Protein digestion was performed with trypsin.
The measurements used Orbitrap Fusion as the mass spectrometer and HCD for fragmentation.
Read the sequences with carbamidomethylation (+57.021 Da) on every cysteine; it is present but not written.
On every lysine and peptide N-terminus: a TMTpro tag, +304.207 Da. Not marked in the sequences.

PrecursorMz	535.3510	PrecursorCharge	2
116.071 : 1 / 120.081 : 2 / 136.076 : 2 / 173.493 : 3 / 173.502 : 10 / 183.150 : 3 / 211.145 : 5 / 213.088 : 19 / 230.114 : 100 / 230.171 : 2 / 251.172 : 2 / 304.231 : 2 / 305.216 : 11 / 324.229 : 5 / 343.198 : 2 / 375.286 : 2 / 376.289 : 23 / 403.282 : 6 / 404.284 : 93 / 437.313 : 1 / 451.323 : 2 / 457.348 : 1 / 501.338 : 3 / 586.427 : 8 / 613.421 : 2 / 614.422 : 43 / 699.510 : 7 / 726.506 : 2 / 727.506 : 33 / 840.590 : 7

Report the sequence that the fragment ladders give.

The precursor, m/z 535.3510 with charge state 2+, has neutral mass 1068.687 Da.

b series (read from the N-terminus; start 1.007, a proton):
b1 404.284: +403.277 = V with the terminal +304.21
b2 501.338: +97.054 = P
b3 614.422: +113.084 = L/I
b4 727.506: +113.084 = L/I
b5 840.590: +113.084 = L/I
Going from the last b ion to the whole peptide (MH+ minus water): 211.09 = perhaps N + P (order unknown)

Sequence with mass gaps: VPLLL<gap 211.09>. Read L as L or I.

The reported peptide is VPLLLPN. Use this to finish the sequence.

211.09: PN, 211.096 by calculation
Its calculated mass is 1068.687 Da, and the precursor gives 1068.687.

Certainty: high
Peaks accounted for: internal-PL-CO 183.150; internal-PL 211.145; y2-NH3 213.088; y2 230.114; tag ion 305.216; internal-PLL 324.229; y3 343.198; a1 376.289; b1 404.284; internal-PLLL 437.313; b2 501.338; a3 586.427; b3 614.422; a4 699.510; b4 727.506; b5 840.590